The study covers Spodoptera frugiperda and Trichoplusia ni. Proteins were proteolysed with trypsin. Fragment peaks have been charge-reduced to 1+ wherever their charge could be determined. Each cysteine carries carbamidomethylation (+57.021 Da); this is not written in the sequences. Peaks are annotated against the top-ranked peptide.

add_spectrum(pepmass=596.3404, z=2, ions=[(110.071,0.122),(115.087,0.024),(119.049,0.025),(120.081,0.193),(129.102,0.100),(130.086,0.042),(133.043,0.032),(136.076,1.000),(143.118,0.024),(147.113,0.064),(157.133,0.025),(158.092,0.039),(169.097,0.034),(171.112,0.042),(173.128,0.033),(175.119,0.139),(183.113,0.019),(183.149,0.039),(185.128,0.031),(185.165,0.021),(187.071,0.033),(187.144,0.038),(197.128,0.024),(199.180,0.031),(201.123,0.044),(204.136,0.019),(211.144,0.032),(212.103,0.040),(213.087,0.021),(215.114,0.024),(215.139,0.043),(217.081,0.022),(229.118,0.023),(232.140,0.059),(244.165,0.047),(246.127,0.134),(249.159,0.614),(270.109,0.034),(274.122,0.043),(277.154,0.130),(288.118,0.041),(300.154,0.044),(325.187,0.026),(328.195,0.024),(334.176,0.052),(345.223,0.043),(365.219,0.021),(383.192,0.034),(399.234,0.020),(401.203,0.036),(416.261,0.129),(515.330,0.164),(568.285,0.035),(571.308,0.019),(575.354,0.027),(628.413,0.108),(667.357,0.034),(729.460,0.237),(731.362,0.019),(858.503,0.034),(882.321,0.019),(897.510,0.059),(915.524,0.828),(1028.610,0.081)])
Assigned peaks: 175.119 y1+ +R, 232.140 y2+ +G, 345.223 y3+ +L, 416.261 y4+ +A, 515.330 y5+ +V, 628.413 y6+ +L, 729.460 y7+ +T, 858.503 y8+ +E, 915.524 y9+ +G, 1028.610 y10+ +L, 277.154 b2+ +YL, 334.176 b3+ +G, 158.092 y1-NH3+, 215.114 y2-NH3+, 328.195 y3-NH3+, 399.234 y4-NH3+, 897.510 y9-H2O+, 249.159 a2+, 143.118 int(LG-CO), 157.133 int(AL-CO), 171.112 int(LG), 185.128 int(AL), 187.071 int(GE), 187.144 int(TL-CO), 197.128 int(TL-H2O), 215.139 int(TL), 270.109 int(GET-H2O), 288.118 int(GET), 300.154 int(LGE), 401.203 int(LGET), 136.076 immonium Y
Peptide matches:
  YLGETLVALGR	99%
Modifications: none
Chemical formula: C54H90N14O16
Calculated monoisotopic mass: 1190.6659 Da
Precursor mass error: +0.3 ppm
Intensity explained: 74%
Backbone bonds with an ion: 10 of 10
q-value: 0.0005